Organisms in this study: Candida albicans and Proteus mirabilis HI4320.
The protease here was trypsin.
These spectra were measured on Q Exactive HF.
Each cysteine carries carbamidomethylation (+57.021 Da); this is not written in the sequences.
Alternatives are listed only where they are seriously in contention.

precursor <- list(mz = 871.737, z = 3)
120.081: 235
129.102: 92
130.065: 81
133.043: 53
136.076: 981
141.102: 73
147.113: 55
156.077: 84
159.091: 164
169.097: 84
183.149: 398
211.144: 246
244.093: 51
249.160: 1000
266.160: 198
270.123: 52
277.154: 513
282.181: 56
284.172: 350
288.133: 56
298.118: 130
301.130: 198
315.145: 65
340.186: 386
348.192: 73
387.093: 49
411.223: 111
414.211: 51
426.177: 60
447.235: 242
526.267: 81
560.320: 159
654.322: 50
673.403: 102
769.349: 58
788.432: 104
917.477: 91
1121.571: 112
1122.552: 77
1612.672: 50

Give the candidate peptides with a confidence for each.
LYAPIEWQDCSEGFEDILYHK, 99%

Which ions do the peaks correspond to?
249.160 (a2), 136.076 (imm(Y)), 277.154 (b2), 183.149 (PI-CO internal), 340.186 (PIE internal), 284.172 (y2), 211.144 (PI internal), 447.235 (y3), 120.081 (imm(F)), 301.130 (YH internal), 266.160 (y2-H2O), 159.091 (imm(W)), 560.320 (y4), 1121.571 (y9), 411.223 (APIE internal), 788.432 (y6), 673.403 (y5), 129.102 (y1-H2O), 917.477 (y7), 169.097 (AP internal), 526.267 (PIEW internal), 141.102 (AP-CO internal), 348.192 (b3), 315.145 (WQ internal), 769.349 (PIEWQD internal), 282.181 (API internal), 147.113 (y1), 133.043 (imm(C(cam))), 244.093 (QD internal), 414.211 (LYH internal), 654.322 (PIEWQ internal)

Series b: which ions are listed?
b2 and b3.

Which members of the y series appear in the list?
y1, y2, y3, y4, y5, y6, y7 and y9.

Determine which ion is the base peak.
The signal at m/z 249.160 is annotated a2: the first 2 residues (LY), charge 1+, minus CO.

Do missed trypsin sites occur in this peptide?
There are none.